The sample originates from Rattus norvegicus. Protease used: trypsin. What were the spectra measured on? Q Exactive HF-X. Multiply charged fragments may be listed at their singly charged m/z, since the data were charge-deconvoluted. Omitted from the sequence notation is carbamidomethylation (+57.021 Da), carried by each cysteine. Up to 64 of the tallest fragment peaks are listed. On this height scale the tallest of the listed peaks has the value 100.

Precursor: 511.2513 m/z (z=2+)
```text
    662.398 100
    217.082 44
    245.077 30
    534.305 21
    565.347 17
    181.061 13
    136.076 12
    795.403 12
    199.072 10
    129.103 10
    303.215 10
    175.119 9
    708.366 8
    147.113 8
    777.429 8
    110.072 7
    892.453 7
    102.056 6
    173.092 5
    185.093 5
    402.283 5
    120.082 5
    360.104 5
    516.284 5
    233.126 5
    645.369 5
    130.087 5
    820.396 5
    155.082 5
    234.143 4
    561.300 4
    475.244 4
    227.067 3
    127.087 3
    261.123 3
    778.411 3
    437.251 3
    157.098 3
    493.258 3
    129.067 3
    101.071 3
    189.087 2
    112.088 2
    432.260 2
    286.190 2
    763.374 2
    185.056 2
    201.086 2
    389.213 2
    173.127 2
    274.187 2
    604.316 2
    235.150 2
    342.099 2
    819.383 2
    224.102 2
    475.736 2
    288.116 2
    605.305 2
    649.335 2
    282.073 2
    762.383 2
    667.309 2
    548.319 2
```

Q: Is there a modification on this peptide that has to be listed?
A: Negative.

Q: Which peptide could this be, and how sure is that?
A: DEDPYVRK (prob. 99%)

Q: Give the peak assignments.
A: y5 at 662.398; a2 at 217.082; b2 at 245.077; y4 at 565.347; imm(Y) at 136.076; y1-H2O at 129.103; y2 at 303.215; y1 at 147.113; y6 at 777.429; imm(E) at 102.056; y3 at 402.283; b3 at 360.104; y5-NH3 at 645.369; y1-NH3 at 130.087; b2-H2O at 227.067; int. PY at 261.123; imm(R-NH3) at 112.088; y2-NH3 at 286.190; y6++ at 389.213; y4-NH3 at 548.319

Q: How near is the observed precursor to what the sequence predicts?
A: The m/z should be 511.2511 in theory, so the error is +0.4 ppm.

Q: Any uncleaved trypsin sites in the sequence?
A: The number of missed sites is 1: after R7.